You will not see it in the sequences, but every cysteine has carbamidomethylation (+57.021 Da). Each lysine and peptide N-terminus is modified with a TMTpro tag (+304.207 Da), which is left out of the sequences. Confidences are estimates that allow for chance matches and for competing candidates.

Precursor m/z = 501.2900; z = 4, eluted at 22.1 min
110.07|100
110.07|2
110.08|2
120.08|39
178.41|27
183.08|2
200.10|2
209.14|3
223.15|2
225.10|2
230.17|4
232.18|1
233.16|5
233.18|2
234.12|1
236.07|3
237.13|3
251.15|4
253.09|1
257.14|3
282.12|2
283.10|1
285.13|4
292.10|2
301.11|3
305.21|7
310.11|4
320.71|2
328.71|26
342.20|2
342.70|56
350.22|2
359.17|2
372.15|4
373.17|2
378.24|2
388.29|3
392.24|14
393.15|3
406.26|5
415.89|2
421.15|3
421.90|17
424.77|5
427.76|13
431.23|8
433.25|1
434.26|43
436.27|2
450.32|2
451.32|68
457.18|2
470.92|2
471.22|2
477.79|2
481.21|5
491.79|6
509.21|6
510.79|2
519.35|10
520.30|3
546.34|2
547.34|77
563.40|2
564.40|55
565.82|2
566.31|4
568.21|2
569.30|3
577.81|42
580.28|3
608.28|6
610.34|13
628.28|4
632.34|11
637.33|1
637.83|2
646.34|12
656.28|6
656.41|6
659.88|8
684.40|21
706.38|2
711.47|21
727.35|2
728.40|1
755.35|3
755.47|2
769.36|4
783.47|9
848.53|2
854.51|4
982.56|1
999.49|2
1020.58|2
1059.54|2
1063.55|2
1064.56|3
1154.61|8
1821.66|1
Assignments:
y1 +K	451.32
y2 +I	564.40
y3 +F	711.47
y4 +H	848.53
y4(2+)	424.77
y6 +GD	1020.58
y6(2+)	510.79
y8(2+) +AQ	610.34
y9(2+) +V	659.88
y10(2+) +H	728.40
b1 +E	434.26
b2 +L	547.34
b3 +H	684.40
b3(2+)	342.70
b4 +V	783.47
b4(2+)	392.24
b5 +A	854.51
b5(2+)	427.76
b6 +Q	982.56
b6(2+)	491.79
b7(2+) +G	520.30
b8 +D	1154.61
b8(2+)	577.81
b9(2+) +H	646.34
b9(3+)	431.23
y7-18(2+)	565.82
y7-17(2+)	566.31
b8-17(2+)	569.30
b9-18(2+)	637.33
a1	406.26
a2	519.35
a3	656.41
a4	755.47
internal AQ	200.10
internal HV-28	209.14
internal LH-28	223.15
internal DH-28	225.10
internal HV	237.13
internal LH	251.15
internal DH	253.09
internal HF-28	257.14
internal HF	285.13
internal QGD	301.11
internal GDH	310.11
internal LHV	350.22
internal AQGD	372.15
internal GDHF	457.18
immonium H	110.07
immonium F	120.08
whole tag	305.21
b9-18(2+)+i	637.83
Best hit: ELHVAQGDHFIK [99%]
Molecular formula: C79[13C]14H146N20[15N]4O24
Theoretical neutral mass: 2001.1293 Da
Bond coverage: 11 of 11
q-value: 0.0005
Source protein: Thioredoxin domain-containing protein 5 (TXNDC5, Q8NBS9)
Protein's organism: Homo sapiens
Precursor neutral mass: 2001.131 Da

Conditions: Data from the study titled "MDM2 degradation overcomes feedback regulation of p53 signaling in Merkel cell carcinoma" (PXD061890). Species of origin: Homo sapiens. The protease used was trypsin. The instrument in this experiment was Orbitrap Fusion Lumos; ions were fragmented by HCD.